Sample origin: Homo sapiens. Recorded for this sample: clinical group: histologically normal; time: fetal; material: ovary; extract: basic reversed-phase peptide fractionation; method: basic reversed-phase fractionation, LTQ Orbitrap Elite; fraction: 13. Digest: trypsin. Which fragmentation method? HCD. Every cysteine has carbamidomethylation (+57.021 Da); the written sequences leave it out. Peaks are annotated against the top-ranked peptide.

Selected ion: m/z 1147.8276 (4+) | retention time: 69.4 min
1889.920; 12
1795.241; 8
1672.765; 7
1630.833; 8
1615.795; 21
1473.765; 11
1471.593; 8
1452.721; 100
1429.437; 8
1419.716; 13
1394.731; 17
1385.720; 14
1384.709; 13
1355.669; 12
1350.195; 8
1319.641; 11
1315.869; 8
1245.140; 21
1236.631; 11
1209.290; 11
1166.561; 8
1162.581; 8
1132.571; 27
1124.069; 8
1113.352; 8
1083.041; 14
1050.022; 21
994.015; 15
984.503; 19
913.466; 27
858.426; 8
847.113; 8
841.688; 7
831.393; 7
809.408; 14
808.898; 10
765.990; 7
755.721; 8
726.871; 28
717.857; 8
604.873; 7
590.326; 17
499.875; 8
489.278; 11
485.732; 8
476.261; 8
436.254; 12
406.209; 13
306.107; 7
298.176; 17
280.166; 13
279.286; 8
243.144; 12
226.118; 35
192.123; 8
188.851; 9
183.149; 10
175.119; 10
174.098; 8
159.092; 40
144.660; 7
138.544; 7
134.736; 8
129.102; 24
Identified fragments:
| m/z | ion |
|---|---|
| 1452.721 | y12 |
| 159.092 | imm W |
| 226.118 | b2-17 |
| 726.871 | y12(2+) |
| 913.466 | y7 |
| 1132.571 | b19(2+) |
| 1050.022 | y17(2+) |
| 1615.795 | y13 |
| 1245.140 | b21(2+) |
| 984.503 | y8 |
| 298.176 | int(PLS) |
| 590.326 | y5 |
| 1083.041 | b18(2+) |
| 1384.709 | b24-18(2+) |
| 280.166 | int(PLS-18) |
| 406.209 | b3 |
| 1355.669 | y11 |
| 436.254 | int(PQPL) |
| 243.144 | b2 |
| 1473.765 | y25-18(2+) |
| 489.278 | y4 |
| 1236.631 | b21-17(2+) |
| 175.119 | y1 |
| 1350.195 | b23(2+) |
| 1162.581 | y19(2+) |
| 717.857 | y12-18(2+) |
| 1124.069 | b19-17(2+) |
Peptide: NKYFKELEDLEVDGQKVEVPQPLSWYPEELAWHTNLSR isolated at M+1, highly likely
Mods: none
Formula: C210H312N52O64
Monoisotopic mass: 4586.2758 Da
Intensity explained: 60%
Backbone bonds with an ion: 14 of 37
From protein: RNA cytosine C(5)-methyltransferase NSUN2 (NSUN2, Q08J23)
Measured neutral mass: 4587.281 Da (M+1 peak)